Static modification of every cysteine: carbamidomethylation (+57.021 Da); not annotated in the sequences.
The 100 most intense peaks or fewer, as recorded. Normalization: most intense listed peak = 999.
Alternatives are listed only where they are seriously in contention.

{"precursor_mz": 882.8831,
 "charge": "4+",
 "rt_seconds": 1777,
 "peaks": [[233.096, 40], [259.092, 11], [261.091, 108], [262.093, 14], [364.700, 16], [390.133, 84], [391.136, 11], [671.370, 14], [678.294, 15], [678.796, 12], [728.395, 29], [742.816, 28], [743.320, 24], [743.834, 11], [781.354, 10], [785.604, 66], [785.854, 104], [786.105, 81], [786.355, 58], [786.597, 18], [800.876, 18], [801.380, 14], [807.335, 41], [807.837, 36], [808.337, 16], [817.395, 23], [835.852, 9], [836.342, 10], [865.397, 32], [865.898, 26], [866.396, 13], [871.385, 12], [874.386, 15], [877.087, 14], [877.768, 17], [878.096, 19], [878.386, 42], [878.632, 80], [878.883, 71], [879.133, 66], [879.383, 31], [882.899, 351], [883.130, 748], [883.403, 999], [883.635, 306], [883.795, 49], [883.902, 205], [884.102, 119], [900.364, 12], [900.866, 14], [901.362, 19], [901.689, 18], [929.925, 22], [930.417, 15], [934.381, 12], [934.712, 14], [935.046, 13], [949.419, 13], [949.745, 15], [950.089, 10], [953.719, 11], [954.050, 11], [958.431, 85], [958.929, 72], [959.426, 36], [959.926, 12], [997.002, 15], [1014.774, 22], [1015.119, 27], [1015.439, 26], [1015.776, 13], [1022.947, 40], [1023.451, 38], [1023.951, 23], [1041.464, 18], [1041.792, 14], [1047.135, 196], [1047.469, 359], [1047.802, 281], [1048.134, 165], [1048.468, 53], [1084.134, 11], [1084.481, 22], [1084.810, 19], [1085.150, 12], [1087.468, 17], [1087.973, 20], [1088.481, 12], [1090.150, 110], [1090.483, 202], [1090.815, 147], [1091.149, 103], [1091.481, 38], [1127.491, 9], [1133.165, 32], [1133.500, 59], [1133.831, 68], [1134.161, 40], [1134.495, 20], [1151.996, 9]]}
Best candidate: MEEPPVREEEEEEGEEDEERDEVGPEGALGK, probability 0.99
Molecular formula: C143H222N38O64S
Calculated mass: 3527.5006 Da
Mass error: +0.8 ppm
Observed mass: 3527.503 Da
Order not shown by the fragments: P5-V6, R7-E10, D17-E22, P25-K31
Identified fragments:
| m/z | ion |
|---|---|
| 1047.469 | y28+++ M+1 |
| 1047.802 | y28+++ M+2 |
| 1090.483 | y29+++ M+1 |
| 1047.135 | y28+++ |
| 1048.134 | y28+++ M+3 |
| 1090.815 | y29+++ M+2 |
| 1090.150 | y29+++ |
| 261.091 | b2 |
| 785.854 | y28++++ M+1 |
| 1091.149 | y29+++ M+3 |
| 958.431 | y18++ |
| 390.133 | b3 |
| 786.105 | y28++++ M+2 |
| 878.632 | precursor-NH3++++ |
| 958.929 | y18++ M+1 |
| 878.883 | precursor-NH3++++ M+1 |
| 1133.831 | y30+++ M+2 |
| 785.604 | y28++++ |
| 879.133 | precursor-NH3++++ M+2 |
| 1133.500 | y30+++ M+1 |
| 786.355 | y28++++ M+3 |
| 878.386 | precursor-H2O++++ |
| 807.335 | b13++ |
| 233.096 | a2 |
| 1134.161 | y30+++ M+3 |
| 1022.947 | y19++ |
| 1023.451 | y19++ M+1 |
| 807.837 | b13++ M+1 |
| 959.426 | y18++ M+2 |
| 1133.165 | y30+++ |
| 865.397 | y16++ |
| 879.383 | precursor-NH3++++ M+3 |
| 728.395 | y8 |
| 742.816 | b12++ |
| 865.898 | y16++ M+1 |
| 743.320 | b12++ M+1 |
| 1023.951 | y19++ M+2 |
| 1014.774 | y27+++ |
| 929.925 | y17++ |
| 1087.973 | y20++ M+1 |
| 901.362 | b22+++ |
| 800.876 | y15++ |
| 901.689 | b22+++ M+1 |
| 1087.468 | y20++ |
| 364.700 | y8++ |
| 808.337 | b13++ M+2 |
| 949.745 | y25+++ M+1 |
| 678.294 | b11++ |
| 801.380 | y15++ M+1 |
| 671.370 | y7 |
| 934.712 | b23+++ M+1 |
| 900.866 | b15++ M+1 |
| 262.093 | b2 M+1 |
| 949.419 | y25+++ |
| 866.396 | y16++ M+2 |
| 935.046 | b23+++ M+2 |
| 678.796 | b11++ M+1 |
| 900.364 | b15++ |
| 959.926 | y18++ M+3 |
| 1088.481 | y20++ M+2 |
| 934.381 | b23+++ |
| 391.136 | b3 M+1 |
| 259.092 | internal EE |
| 1151.996 | y21++ |
| 835.852 | b14++ |

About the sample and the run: The sample: run type: standard. Precursor fragmentation: HCD. Material: synthetic peptides.